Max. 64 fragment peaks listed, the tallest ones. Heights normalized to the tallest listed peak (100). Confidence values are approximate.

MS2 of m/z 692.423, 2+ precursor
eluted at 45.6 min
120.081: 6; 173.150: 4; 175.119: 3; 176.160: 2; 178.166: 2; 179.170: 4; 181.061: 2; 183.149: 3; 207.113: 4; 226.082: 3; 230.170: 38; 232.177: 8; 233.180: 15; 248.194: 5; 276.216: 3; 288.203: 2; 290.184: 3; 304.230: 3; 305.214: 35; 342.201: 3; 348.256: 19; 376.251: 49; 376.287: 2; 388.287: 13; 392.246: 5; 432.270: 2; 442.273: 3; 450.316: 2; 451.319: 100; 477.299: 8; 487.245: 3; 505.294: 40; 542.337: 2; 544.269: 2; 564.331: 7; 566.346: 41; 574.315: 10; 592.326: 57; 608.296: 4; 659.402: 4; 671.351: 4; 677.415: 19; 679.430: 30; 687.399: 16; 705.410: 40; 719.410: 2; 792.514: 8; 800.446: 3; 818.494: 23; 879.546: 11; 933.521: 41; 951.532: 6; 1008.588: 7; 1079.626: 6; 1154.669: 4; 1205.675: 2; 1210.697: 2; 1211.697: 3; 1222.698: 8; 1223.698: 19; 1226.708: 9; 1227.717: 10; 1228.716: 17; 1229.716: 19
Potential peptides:
- [+304.2071]-AESILDK[+304.2071] (0.99)
Modifications: a TMTpro tag on the N-terminus and a TMTpro tag on K7
Calculated monoisotopic mass: 1382.8266 Da
Share of listed intensity explained: 68%
Backbone bonds with an ion: 6 of 6
Neutral mass: 1382.831 Da
Residues the ladder does not order: none
Ion assignments:
120.081: 6 "unassigned"; 173.150: 4 "unassigned"; 175.119: 3 "unassigned"; 176.160: 2 "unassigned"; 178.166: 2 "unassigned"; 179.170: 4 "unassigned"; 181.061: 2 "unassigned"; 183.149: 3 "unassigned"; 207.113: 4 "unassigned"; 226.082: 3 "unassigned"; 230.170: 38 "unassigned"; 232.177: 8 "unassigned"; 233.180: 15 "unassigned"; 248.194: 5 "unassigned"; 276.216: 3 "unassigned"; 288.203: 2 "unassigned"; 290.184: 3 "unassigned"; 304.230: 3 "unassigned"; 305.214: 35 "whole tag"; 342.201: 3 "int(ILD)"; 348.256: 19 "a1"; 376.251: 49 "b1"; 376.287: 2 "unassigned"; 388.287: 13 "unassigned"; 392.246: 5 "unassigned"; 432.270: 2 "unassigned"; 442.273: 3 "unassigned"; 450.316: 2 "unassigned"; 451.319: 100 "y1"; 477.299: 8 "a2"; 487.245: 3 "unassigned"; 505.294: 40 "b2"; 542.337: 2 "unassigned"; 544.269: 2 "unassigned"; 564.331: 7 "a3"; 566.346: 41 "y2"; 574.315: 10 "b3-H2O"; 592.326: 57 "b3"; 608.296: 4 "unassigned"; 659.402: 4 "unassigned"; 671.351: 4 "unassigned"; 677.415: 19 "a4"; 679.430: 30 "y3"; 687.399: 16 "b4-H2O"; 705.410: 40 "b4"; 719.410: 2 "unassigned"; 792.514: 8 "y4"; 800.446: 3 "unassigned"; 818.494: 23 "b5"; 879.546: 11 "y5"; 933.521: 41 "b6"; 951.532: 6 "unassigned"; 1008.588: 7 "y6"; 1079.626: 6 "unassigned"; 1154.669: 4 "unassigned"; 1205.675: 2 "unassigned"; 1210.697: 2 "unassigned"; 1211.697: 3 "unassigned"; 1222.698: 8 "unassigned"; 1223.698: 19 "unassigned"; 1226.708: 9 "unassigned"; 1227.717: 10 "unassigned"; 1228.716: 17 "unassigned"; 1229.716: 19 "unassigned"

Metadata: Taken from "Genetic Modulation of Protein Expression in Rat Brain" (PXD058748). The sample under study is from Rattus norvegicus. Experimental condition: material: whole brain. Enzyme: trypsin. The mass spectrometer used was Orbitrap Fusion, with HCD as the fragmentation method.